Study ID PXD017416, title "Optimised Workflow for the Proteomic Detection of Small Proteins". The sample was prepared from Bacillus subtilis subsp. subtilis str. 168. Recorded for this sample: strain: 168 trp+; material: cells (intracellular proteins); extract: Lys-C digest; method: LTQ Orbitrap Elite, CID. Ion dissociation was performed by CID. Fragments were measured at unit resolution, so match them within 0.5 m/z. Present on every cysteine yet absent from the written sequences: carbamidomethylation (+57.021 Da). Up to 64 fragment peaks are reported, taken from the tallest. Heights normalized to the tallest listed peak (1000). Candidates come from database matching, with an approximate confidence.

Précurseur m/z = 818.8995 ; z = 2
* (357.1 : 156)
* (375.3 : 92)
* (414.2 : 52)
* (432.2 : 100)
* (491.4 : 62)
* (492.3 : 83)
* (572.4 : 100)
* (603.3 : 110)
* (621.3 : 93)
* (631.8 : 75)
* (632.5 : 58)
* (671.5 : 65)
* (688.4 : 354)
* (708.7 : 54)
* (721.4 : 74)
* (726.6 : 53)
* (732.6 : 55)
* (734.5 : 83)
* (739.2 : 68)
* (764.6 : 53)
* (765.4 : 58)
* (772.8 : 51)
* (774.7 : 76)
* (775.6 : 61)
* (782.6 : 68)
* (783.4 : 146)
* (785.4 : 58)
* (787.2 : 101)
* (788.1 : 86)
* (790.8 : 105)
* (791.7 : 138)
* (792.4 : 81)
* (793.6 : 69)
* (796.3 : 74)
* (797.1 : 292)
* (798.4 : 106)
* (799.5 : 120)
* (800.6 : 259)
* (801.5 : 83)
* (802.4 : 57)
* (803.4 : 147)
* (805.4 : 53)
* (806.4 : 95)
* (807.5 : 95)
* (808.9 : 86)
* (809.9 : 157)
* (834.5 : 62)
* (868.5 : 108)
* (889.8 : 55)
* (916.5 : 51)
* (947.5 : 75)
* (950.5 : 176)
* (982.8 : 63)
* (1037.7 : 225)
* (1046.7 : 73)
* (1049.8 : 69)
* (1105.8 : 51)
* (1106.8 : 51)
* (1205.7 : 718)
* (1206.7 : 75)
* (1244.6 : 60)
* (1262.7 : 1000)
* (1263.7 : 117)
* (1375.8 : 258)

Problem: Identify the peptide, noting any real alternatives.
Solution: CTIGPASESIEMLTK
P(correct): 0.99

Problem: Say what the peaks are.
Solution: b3-H2O = 357.1, b3 = 375.3, b4-H2O = 414.2, b4 = 432.2, y4 = 492.3, a6 = 572.4, y11^2 or y5-H2O = 603.3, y5 = 621.3, y12^2 = 631.8, y13^2 = 688.4, y6 = 734.5, y7-H2O = 803.4, precursor-H2O^2 = 809.9, y8 = 950.5, y9 = 1037.7, y11 = 1205.7, y11 iso1 = 1206.7, y12-H2O = 1244.6, y12 = 1262.7, y12 iso1 = 1263.7, y13 = 1375.8

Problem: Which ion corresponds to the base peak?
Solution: You are looking at y12 at m/z 1262.7, which corresponds to the last 12 residues (GPASESIEMLTK), charge 1+.

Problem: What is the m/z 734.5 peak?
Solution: The m/z 734.5 peak is y6, meaning the last 6 residues (IEMLTK), charge 1+.

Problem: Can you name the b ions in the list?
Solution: b3 and b4.